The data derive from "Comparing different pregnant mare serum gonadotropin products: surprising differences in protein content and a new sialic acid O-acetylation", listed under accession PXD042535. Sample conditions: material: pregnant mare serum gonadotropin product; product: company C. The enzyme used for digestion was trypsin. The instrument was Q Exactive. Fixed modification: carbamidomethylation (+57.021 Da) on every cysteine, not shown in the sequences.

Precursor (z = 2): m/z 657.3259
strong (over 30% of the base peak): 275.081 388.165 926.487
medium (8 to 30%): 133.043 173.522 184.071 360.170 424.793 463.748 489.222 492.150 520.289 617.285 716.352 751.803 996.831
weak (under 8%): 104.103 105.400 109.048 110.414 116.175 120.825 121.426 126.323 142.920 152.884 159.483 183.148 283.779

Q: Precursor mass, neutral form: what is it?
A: Computed: 1312.637 Da. Method: (m/z − 1.00728) × 2.

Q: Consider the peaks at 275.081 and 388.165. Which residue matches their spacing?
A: Taking the difference yields 113.084, in agreement with leucine or isoleucine (L/I), residue mass 113.084.

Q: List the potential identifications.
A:
* CNLPIVQGPCR [confident, 99%]

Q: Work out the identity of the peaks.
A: 133.043 -> a1 | 275.081 -> b2 | 360.170 -> a3 | 388.165 -> b3 | 463.748 -> y8^2 | 489.222 -> y4 | 520.289 -> y9^2 | 617.285 -> y5 | 716.352 -> y6 | 926.487 -> y8

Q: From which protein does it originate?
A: Inter-alpha-trypsin inhibitor (P04365), residues 63 to 73 (not unique: other genes encoding it, 1).

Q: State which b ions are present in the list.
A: b2 and b3.

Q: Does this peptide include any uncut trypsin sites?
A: None.